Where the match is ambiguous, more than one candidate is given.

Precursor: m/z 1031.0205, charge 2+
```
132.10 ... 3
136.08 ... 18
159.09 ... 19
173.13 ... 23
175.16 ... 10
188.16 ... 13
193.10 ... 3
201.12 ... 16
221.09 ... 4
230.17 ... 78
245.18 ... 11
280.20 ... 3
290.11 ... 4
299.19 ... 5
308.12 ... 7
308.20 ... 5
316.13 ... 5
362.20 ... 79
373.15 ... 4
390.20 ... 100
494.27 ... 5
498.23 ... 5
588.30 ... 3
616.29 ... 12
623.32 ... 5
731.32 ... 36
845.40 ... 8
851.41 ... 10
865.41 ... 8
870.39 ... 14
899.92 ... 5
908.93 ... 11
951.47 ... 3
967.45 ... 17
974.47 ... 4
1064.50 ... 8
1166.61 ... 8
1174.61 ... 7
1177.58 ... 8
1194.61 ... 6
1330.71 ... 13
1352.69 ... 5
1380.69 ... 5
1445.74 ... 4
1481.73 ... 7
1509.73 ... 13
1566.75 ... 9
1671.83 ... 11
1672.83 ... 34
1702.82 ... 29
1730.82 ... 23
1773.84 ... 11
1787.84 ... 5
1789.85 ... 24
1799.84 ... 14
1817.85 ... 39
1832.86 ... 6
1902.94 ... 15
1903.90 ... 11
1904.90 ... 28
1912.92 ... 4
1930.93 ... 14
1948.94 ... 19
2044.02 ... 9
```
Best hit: (tmt)-C(cam)PEDRPPLWEGYSLL (prob. 0.99)
Mods: a TMT 6/10/11-plex tag on the N-terminus and carbamidomethylation on C1
Molecular formula: C91[13C]4H142N21[15N]O27S
Intensity explained: 64%
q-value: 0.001
Neutral mass: 2060.026 Da
Residues the ladder does not order: P2-E3, P6-L8
Ion assignments:
m/z 132.10: y1
m/z 136.08: imm(Y)
m/z 159.09: imm(W)
m/z 173.13: internal SL-28
m/z 193.10: internal GY-28
m/z 201.12: internal SL
m/z 221.09: internal GY
m/z 230.17: whole tag
m/z 245.18: y2
m/z 290.11: internal GYS-18
m/z 308.12: internal GYS
m/z 308.20: internal PPL
m/z 316.13: internal WE
m/z 362.20: a1
m/z 373.15: internal WEG
m/z 390.20: b1
m/z 494.27: internal PPLW
m/z 498.23: internal PEDR
m/z 588.30: a3
m/z 616.29: b3
m/z 623.32: internal PPLWE
m/z 731.32: b4
m/z 865.41: b12(2+)
m/z 870.39: b5-17
m/z 899.92: b13-18(2+)
m/z 908.93: b13(2+)
m/z 967.45: b6-17
m/z 1064.50: b7-17
m/z 1166.61: a8
m/z 1174.61: y10
m/z 1177.58: b8-17
m/z 1194.61: b8
m/z 1330.71: y11
m/z 1352.69: a9
m/z 1380.69: b9
m/z 1445.74: y12
m/z 1481.73: a10
m/z 1509.73: b10
m/z 1566.75: b11
m/z 1671.83: y14

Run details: Organism of origin: Nematostella vectensis. Experimental condition: material: decellularized mesoglea (extracellular matrix). The proteins had been digested by trypsin. Instrument for these spectra: Q Exactive.